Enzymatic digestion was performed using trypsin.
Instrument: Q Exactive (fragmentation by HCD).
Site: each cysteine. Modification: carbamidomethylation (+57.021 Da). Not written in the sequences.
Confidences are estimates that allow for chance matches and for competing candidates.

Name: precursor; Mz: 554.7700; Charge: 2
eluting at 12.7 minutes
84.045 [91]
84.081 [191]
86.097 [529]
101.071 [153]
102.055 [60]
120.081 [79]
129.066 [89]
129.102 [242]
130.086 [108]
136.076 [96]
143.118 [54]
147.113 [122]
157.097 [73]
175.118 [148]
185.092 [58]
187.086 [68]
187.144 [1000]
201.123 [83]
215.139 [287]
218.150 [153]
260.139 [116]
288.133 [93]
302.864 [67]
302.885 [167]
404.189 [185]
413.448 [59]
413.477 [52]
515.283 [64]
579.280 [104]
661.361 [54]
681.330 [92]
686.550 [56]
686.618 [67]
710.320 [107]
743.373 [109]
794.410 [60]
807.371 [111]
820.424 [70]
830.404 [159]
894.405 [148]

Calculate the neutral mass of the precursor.
By the relation M = (m/z − 1.00728) × 2, M is 1107.525 Da.

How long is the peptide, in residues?
Its length is 10 residues.

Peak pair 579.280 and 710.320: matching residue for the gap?
The match is methionine (M): gap 131.040, residue mass 131.040.

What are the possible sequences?
TISPMVM[+15.9949]DAK
Confidence: fairly high, 90%
Other contenders: TISPM[+15.9949]VMDAK - very low, 10%

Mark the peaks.
imm(K-NH3): 84.08
imm(L/I): 86.10
y1-H2O: 129.10
y1-NH3: 130.09
y1: 147.11
internal-SP-CO: 157.10
internal-SP: 185.09
a2: 187.14
y2-NH3: 201.12
b2: 215.14
y2: 218.15
y7^2: 404.19
y5-CH4SO: 515.28
y5: 579.28
y6: 710.32
y7-CH4SO: 743.37
y7: 807.37
y8-CH4SO: 830.40
y8: 894.41